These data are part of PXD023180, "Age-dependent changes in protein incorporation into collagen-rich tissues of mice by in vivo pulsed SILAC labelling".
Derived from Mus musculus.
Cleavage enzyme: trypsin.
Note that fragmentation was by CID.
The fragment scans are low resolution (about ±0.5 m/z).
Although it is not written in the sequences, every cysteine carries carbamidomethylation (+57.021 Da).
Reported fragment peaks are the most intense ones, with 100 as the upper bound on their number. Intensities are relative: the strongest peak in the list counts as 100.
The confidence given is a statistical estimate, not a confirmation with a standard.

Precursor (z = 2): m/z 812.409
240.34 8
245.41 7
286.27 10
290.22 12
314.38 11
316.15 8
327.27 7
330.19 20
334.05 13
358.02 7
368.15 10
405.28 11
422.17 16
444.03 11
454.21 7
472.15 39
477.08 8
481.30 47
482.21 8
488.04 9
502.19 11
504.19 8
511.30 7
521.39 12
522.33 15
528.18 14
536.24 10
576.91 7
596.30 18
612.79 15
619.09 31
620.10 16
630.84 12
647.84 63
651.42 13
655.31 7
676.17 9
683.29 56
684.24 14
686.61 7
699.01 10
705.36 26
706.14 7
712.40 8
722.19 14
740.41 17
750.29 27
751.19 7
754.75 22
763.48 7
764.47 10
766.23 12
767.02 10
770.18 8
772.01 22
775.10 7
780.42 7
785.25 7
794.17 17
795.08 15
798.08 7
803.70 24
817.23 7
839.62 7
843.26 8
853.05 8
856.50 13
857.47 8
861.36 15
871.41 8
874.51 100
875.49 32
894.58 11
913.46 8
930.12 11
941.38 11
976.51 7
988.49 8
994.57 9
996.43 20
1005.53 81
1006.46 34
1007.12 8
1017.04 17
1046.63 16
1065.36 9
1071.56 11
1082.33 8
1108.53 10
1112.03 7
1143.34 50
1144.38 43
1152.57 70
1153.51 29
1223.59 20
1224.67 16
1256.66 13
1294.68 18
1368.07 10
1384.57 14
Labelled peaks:
y3	368.15
y4	481.30
y5	596.30
y6	683.29
y8	874.51
y9	1005.53
y10	1152.57
y10²⁺	576.91
y11	1223.59
y12	1294.68
y12²⁺	647.84
y13²⁺	705.36
b3	330.19
b5	472.15
b6	619.09
b7	750.29
b9	941.38
b11	1143.34
b12	1256.66
b13	1384.57
y8-H2O	856.50
y9-NH3	988.49
b5-H2O	454.21
a9	913.46
y4 M+1	482.21
b6 M+1	620.10
y6 M+1	684.24
b7 M+1	751.19
y8 M+1	875.49
y9 M+1	1006.46
b11 M+1	1144.38
y10 M+1	1153.51
y11 M+1	1224.67
Candidate sequences:
- DVDAAFMGK(+6.02)SDLQSK(+6.02) [99%]
Share of listed intensity explained: 57%
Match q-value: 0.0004
Protein match: Keratin, type II cytoskeletal 1b (Krt77, Q6IFZ6)
Precursor neutral mass: 1622.803 Da